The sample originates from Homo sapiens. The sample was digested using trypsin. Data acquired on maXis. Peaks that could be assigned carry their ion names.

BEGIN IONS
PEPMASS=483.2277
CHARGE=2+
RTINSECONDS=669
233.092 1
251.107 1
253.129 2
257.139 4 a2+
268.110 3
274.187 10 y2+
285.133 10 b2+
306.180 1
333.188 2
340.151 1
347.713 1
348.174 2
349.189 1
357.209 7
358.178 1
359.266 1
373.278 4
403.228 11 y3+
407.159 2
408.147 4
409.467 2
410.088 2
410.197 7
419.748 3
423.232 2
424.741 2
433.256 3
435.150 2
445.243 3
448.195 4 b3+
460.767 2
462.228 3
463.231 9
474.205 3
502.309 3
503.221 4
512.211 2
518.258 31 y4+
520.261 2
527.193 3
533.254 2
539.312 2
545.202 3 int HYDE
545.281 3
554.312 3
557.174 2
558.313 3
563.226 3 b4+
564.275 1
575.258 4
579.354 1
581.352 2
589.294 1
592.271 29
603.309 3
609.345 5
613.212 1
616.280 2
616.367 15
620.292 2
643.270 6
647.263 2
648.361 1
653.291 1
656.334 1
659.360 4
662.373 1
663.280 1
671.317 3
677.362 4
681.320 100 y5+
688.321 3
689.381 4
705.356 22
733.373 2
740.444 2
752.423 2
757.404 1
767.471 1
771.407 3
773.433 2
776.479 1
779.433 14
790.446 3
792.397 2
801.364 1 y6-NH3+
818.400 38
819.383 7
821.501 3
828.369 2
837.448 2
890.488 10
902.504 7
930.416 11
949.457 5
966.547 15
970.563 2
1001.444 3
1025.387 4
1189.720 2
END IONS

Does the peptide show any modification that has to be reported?
Negative.

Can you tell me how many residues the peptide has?
Peptide length = 7 residues.

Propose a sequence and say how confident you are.
1. FHYDEVR (confidence 0.95)

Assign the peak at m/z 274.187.
The peak at m/z 274.187 is assigned to y2+, which represents the last 2 residues (VR), charge 1+.

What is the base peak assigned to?
The m/z 681.320 peak is y5+, meaning the last 5 residues (YDEVR), charge 1+.

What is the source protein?
Galactosylceramide sulfotransferase (GAL3ST1, Q99999), residues 144 to 150.

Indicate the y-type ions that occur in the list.
y2, y3, y4 and y5.